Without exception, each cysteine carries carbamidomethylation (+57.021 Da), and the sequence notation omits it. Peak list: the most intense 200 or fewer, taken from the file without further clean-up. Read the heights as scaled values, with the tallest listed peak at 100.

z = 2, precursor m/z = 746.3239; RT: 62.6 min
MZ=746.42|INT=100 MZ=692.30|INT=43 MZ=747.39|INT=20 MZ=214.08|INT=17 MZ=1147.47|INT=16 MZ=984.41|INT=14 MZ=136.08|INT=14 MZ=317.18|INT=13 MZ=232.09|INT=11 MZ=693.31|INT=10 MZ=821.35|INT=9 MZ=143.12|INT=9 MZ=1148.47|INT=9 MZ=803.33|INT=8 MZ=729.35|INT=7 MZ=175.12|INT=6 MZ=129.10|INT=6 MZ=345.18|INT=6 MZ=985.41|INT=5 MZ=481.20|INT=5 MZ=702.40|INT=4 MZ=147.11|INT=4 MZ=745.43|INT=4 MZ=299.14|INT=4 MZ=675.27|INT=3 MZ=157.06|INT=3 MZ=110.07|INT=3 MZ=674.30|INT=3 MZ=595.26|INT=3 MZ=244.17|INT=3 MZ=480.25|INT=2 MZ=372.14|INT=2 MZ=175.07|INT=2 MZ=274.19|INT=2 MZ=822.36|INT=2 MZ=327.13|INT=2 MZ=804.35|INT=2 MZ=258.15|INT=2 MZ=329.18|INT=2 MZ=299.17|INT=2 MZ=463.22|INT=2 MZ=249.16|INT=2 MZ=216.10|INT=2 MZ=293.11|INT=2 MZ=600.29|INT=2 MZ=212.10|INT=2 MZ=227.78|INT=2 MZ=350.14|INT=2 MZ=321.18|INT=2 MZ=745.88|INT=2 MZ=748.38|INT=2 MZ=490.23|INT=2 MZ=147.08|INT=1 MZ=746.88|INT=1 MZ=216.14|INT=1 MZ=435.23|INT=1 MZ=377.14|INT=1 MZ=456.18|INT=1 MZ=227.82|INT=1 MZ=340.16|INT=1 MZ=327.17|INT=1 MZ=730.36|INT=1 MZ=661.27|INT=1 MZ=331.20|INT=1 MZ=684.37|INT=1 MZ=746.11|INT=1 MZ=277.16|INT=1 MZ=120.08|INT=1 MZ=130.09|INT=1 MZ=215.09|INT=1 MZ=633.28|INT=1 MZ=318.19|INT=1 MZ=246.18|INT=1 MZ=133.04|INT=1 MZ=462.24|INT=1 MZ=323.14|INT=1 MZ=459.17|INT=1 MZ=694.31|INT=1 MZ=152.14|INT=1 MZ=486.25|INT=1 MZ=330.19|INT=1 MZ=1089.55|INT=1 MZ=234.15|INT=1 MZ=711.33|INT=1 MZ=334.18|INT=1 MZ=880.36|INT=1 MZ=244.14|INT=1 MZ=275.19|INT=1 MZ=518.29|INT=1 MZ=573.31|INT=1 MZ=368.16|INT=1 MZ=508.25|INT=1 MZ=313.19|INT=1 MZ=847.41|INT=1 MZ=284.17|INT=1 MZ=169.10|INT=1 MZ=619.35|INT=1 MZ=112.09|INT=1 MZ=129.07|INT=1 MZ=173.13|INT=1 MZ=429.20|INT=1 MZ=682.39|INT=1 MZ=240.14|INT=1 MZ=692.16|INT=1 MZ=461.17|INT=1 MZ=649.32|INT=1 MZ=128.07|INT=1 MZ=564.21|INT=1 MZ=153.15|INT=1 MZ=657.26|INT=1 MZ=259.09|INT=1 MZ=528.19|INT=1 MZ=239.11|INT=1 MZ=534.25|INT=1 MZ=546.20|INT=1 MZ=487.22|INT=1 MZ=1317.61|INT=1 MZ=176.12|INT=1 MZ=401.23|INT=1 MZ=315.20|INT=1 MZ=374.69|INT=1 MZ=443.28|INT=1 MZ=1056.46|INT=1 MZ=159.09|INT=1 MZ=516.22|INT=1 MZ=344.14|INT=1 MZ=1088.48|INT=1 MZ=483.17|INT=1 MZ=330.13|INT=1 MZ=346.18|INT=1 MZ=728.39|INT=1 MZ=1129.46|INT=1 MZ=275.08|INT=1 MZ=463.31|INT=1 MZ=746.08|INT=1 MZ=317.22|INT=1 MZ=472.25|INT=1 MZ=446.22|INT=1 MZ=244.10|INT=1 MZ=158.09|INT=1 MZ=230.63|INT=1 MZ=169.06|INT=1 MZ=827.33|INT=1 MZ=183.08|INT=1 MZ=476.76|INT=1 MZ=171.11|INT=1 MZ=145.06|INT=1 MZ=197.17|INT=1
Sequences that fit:
* SSGIYYEPNCSSK (prob. 99%)
Mass error: -1.0 ppm | Matched intensity: 50% | Cleavages seen: 11 of 12 | Protein match: Procathepsin L (Ctsl, P06797) | Residues: 260-272 | Species: Mus musculus | Neutral mass: 1490.633 Da
Annotation:
| m/z | ion |
|---|---|
| 129.10 | y1-H2O |
| 130.09 | y1-NH3 |
| 133.04 | imm(C(cam)) |
| 136.08 | imm(Y) |
| 143.12 | int GI-CO |
| 145.06 | int SG |
| 147.08 | a2 |
| 147.11 | y1 |
| 157.06 | b2-H2O |
| 171.11 | int GI |
| 175.07 | b2 |
| 212.10 | int PN |
| 214.08 | b3-H2O |
| 215.09 | b3-H2O isotope |
| 216.14 | y2-H2O |
| 232.09 | b3 |
| 234.15 | y2 |
| 240.14 | int SGI-H2O |
| 249.16 | int IY-CO |
| 258.15 | int SGI |
| 277.16 | int IY |
| 293.11 | int YE |
| 317.18 | a4 |
| 318.19 | a4 isotope |
| 321.18 | y3 |
| 327.13 | int YY |
| 327.17 | b4-H2O |
| 334.18 | int GIY |
| 345.18 | b4 |
| 346.18 | b4 isotope |
| 372.14 | int PNC |
| 456.18 | int YYE |
| 480.25 | a5 |
| 481.20 | y4 |
| 490.23 | b5-H2O |
| 508.25 | b5 |
| 595.26 | y5 |
| 674.30 | y6-H2O |
| 675.27 | y6-NH3 |
| 692.30 | y6 |
| 693.31 | y6 isotope |
| 694.31 | y6 2nd isotope |
| 803.33 | y7-H2O |
| 821.35 | y7 |
| 984.41 | y8 |
| 985.41 | y8 isotope |
| 1129.46 | y9-H2O |
| 1147.47 | y9 |
| 1148.47 | y9 isotope |

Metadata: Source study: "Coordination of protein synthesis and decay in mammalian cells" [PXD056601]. The sample was prepared from Mus musculus. The protein sample was treated with trypsin for digestion. Acquired on Orbitrap Exploris 480 with HCD.